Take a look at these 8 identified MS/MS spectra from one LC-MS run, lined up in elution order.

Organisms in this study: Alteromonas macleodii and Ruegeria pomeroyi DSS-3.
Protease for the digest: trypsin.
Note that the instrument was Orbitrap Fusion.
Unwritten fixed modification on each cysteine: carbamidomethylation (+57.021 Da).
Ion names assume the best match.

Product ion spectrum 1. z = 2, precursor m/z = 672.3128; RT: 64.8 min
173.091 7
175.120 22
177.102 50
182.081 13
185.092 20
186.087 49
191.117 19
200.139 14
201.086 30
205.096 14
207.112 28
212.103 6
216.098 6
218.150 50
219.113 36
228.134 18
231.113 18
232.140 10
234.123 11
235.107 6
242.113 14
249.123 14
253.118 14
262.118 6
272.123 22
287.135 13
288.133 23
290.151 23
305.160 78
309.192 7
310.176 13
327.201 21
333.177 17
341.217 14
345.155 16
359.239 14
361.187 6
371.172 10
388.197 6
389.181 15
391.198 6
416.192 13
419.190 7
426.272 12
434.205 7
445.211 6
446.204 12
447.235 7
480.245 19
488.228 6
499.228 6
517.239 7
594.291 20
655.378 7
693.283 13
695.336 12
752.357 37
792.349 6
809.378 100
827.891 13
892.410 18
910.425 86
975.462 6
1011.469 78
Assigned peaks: 218.150 is y2 +AK, 333.177 is y3 +D, 480.245 is y4 +F, 594.291 is y5 +N, 695.336 is y6 +T, 752.357 is y7 +G, 809.378 is y8 +G, 910.425 is y9 +T, 186.087 is b3 +AGG, 434.205 is b5 +FT, 200.139 is y2-18, 792.349 is y8-17, 892.410 is y9-18, 416.192 is b5-18, 517.239 is b6-18, 177.102 is internal-GF-28, 205.096 is internal-GF, 216.098 is internal-TN, 231.113 is internal-FT-18, 234.123 is internal-NF-28, 249.123 is internal-FT, 262.118 is internal-NF
Candidate peptides:
1. AGGFTTGGTNFDAK	0.99

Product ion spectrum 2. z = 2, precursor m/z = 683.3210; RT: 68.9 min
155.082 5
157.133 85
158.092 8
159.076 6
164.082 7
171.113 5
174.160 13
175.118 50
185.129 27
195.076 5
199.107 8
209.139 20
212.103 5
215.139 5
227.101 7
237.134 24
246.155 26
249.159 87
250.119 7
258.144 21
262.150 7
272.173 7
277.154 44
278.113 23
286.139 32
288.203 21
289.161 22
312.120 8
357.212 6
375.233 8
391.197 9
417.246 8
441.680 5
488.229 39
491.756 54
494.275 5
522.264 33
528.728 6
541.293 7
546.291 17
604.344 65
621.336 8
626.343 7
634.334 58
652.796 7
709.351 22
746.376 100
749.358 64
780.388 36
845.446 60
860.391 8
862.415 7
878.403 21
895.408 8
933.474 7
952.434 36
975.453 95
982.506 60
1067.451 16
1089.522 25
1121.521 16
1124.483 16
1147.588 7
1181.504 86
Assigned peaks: 175.118 is y1 +R, 288.203 is y2 +I, 417.246 is y3 +E, 546.291 is y4 +E, 709.351 is y5 +Y, 780.388 is y6 +A, 895.408 is y7 +D, 952.434 is y8 +G, 1067.451 is y9 +D, 1124.483 is y10 +G, 1181.504 is y11 +G, 185.129 is b2 +AI, 158.092 is y1-17, 157.133 is a2
Candidate peptides:
1. AIGGDGDAYEEIR	0.90

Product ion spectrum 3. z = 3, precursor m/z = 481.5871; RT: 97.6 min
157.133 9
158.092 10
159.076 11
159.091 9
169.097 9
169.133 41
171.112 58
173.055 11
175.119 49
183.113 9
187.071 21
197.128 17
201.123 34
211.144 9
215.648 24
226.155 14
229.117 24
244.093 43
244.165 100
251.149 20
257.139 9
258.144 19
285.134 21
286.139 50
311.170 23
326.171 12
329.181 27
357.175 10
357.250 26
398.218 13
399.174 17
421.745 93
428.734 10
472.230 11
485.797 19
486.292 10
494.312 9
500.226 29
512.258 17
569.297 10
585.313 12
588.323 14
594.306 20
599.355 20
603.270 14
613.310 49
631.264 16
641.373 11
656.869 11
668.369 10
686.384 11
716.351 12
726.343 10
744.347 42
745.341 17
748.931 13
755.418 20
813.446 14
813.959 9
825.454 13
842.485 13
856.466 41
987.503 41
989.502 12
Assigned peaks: 244.165 is y2 +PK, 357.250 is y3 +L, 494.312 is y4 +H, 641.373 is y5 +F, 755.418 is y6 +N, 856.466 is y7 +T, 428.734 is y7^2+, 987.503 is y8 +M, 171.112 is b2 +VA, 286.139 is b3 +D, 226.155 is y2-18, 258.144 is a3, 244.093 is internal-ADG, 357.175 is internal-ADGL, 398.218 is internal-FHL, 399.174 is internal-NFH, 500.226 is internal-TNFH, 512.258 is internal-NFHL
Candidate peptides:
1. VADGLMTNFHLPK	0.99

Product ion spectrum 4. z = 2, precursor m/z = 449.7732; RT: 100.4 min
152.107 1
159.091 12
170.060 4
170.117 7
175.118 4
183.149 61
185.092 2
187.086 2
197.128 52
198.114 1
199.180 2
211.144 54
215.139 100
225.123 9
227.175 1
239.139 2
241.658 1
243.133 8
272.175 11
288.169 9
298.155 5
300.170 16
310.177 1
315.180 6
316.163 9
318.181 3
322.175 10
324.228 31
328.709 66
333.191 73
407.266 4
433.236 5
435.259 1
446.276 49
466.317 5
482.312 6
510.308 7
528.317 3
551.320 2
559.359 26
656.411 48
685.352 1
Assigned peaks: 333.191 is y2 +WK, 446.276 is y3 +I, 559.359 is y4 +I, 656.411 is y5 +P, 328.709 is y5^2+, 243.133 is b2 +EL, 315.180 is y2-18, 316.163 is y2-17, 225.123 is b2-18, 322.175 is b3-18, 435.259 is b4-18, 215.139 is a2, 183.149 is internal-LP-28, 199.180 is internal-II-28, 211.144 is internal-LP, 227.175 is internal-II, 272.175 is internal-IW-28, 300.170 is internal-IW, 324.228 is internal-LPI, 510.308 is internal-PIIW, 159.091 is imm(W)
Candidate peptides:
1. ELPIIWK	0.98

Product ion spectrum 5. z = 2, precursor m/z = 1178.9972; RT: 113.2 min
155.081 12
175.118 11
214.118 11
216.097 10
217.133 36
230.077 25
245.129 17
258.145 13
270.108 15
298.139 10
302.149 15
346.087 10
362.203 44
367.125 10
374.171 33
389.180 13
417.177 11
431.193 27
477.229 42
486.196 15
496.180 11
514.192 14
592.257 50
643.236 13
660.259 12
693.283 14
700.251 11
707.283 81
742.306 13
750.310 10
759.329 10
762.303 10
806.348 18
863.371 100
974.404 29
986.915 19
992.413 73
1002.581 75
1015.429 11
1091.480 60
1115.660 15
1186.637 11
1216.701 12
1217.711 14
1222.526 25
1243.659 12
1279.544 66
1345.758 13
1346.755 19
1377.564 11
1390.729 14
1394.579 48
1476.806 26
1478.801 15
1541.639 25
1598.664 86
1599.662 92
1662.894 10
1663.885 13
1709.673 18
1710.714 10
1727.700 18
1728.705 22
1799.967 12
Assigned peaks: 362.203 is y3 +SQK, 477.229 is y4 +D, 592.257 is y5 +D, 707.283 is y6 +D, 806.348 is y7 +V, 863.371 is y8 +G, 992.413 is y9 +E, 1091.480 is y10 +V, 1222.526 is y11 +M, 1279.544 is y12 +G, 1394.579 is y13 +D, 1541.639 is y14 +F, 1598.664 is y15 +G, 1727.700 is y16 +E, 214.118 is b2 +VN, 759.329 is b7, 258.145 is y2-17, 974.404 is y9-18, 742.306 is b7-17, 155.081 is internal-GP, 216.097 is internal-SQ, 217.133 is internal-PF-28, 230.077 is internal-ND, 245.129 is internal-PF, 270.108 is internal-DGP, 302.149 is internal-GPF, 346.087 is internal-DDD, 374.171 is internal-PFE, 417.177 is internal-DGPF, 431.193 is internal-GPFE, 693.283 is internal-PFEGFD, 1599.662 is y15 isotope, 1728.705 is y16 isotope
Candidate peptides:
1. VNDGPFEGFDGMVEGVDDDSQK	0.99
Probably mixed in: DTVIEPNVVFGPGVTVESGATIR [z=2] - 175.118 is y1, 1186.637 is y12, 1243.659 is y13, 1390.729 is y14, 1799.967 is y18

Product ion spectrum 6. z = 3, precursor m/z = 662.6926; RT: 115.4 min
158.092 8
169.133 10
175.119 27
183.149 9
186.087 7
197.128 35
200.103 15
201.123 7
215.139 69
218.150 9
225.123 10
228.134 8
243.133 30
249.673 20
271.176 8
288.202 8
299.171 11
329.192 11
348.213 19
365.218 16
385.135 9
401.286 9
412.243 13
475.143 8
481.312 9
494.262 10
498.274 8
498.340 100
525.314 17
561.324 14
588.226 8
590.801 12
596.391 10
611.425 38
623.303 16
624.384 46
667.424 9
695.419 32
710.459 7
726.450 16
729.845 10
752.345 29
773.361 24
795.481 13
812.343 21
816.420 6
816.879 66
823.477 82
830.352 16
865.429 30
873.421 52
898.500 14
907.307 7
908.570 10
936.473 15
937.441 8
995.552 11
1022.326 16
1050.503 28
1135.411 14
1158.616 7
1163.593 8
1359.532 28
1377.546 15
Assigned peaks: 218.150 is y2 +AK, 365.218 is y3 +F, 494.262 is y4 +E, 623.303 is y5 +E, 752.345 is y6 +E, 865.429 is y7 +L, 936.473 is y8 +A, 1050.503 is y9 +N, 1163.593 is y10 +I, 329.192 is b3 +ATR, 525.314 is b5 +PV, 624.384 is b6 +V, 695.419 is b7 +A, 348.213 is b7^2+, 823.477 is b8 +Q, 412.243 is b8^2+, 561.324 is b11^2+ +INA, 201.123 is y2-17, 596.391 is a6, 667.424 is a7, 795.481 is a8, 299.171 is internal-VAQ
Candidate peptides:
1. ATRPVVAQINALEEEFAK	0.99

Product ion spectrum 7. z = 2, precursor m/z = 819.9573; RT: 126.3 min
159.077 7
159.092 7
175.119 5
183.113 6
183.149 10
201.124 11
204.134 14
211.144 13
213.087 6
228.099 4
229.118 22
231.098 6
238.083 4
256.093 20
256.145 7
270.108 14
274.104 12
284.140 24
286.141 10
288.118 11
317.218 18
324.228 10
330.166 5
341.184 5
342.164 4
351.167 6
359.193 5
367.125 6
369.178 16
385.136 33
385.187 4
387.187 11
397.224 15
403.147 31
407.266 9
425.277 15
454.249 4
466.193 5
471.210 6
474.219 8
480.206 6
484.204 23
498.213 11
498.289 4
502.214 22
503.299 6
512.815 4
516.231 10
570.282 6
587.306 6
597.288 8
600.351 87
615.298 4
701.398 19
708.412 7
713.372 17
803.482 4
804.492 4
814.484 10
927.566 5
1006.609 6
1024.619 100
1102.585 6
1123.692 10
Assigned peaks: 204.134 is y2 +GK, 317.218 is y3 +I, 503.299 is y4 +W, 600.351 is y5 +P, 701.398 is y6 +T, 814.484 is y7 +L, 927.566 is y8 +L, 1024.619 is y9 +P, 512.815 is y9^2+, 1123.692 is y10 +V, 229.118 is b2 +ID, 286.141 is b3 +G, 387.187 is b4 +T, 516.231 is b5 +E, 615.298 is b6 +V, 1006.609 is y9-18, 369.178 is b4-18, 597.288 is b6-18, 201.124 is a2, 359.193 is a4, 587.306 is a6, 159.077 is internal-GT, 183.149 is internal-PL-28, 211.144 is internal-PL, 213.087 is internal-TE-18, 231.098 is internal-TE, 256.093 is internal-DGT-18, 256.145 is internal-PW-28, 270.108 is internal-GTE-18, 274.104 is internal-DGT, 284.140 is internal-PW, 288.118 is internal-GTE, 324.228 is internal-PLL, 330.166 is internal-TEV, 385.187 is internal-TPW, 397.224 is internal-PWI, 403.147 is internal-DGTE, 425.277 is internal-PLLT, 454.249 is internal-PWIG, 708.412 is internal-PLLTPW, 159.092 is imm(W)
Candidate peptides:
1. IDGTEVPLLTPWIGK	0.99

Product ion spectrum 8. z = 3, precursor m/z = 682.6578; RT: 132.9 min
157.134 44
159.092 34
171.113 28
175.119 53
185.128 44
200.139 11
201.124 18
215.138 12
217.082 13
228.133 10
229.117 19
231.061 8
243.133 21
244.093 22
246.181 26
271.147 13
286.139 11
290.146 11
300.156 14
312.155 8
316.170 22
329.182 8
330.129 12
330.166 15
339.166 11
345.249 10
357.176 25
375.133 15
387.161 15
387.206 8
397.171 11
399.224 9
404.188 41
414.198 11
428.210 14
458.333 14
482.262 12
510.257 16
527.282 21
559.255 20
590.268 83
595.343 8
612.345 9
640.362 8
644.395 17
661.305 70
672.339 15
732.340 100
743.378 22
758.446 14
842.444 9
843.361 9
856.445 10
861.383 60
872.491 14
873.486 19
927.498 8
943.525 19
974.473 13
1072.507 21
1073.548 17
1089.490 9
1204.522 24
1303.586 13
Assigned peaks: 175.119 is y1 +R, 290.146 is y2 +D, 404.188 is y3 +N, 590.268 is y4 +W, 661.305 is y5 +A, 732.340 is y6 +A, 861.383 is y7 +E, 974.473 is y8 +L, 1089.490 is y9 +D, 1204.522 is y10 +D, 1303.586 is y11 +V, 185.128 is b2 +AL, 316.170 is b3 +M, 387.206 is b4 +A, 559.255 is b6 +GD, 672.339 is b7 +L, 743.378 is b8 +A, 842.444 is b9 +V, 1072.507 is b11 +DD, 387.161 is y3-17, 157.134 is a2, 171.113 is internal-AV, 201.124 is internal-DL-28, 215.138 is internal-LE-28, 229.117 is internal-DL, 231.061 is internal-DD, 243.133 is internal-LE, 244.093 is internal-AGD, 286.139 is internal-GDL, 300.156 is internal-DLA, 330.129 is internal-VDD, 357.176 is internal-AGDL, 375.133 is internal-MAGD, 399.224 is internal-DLAV, 159.092 is imm(W)
Candidate peptides:
1. ALMAGDLAVDDLEAAWNDR	0.99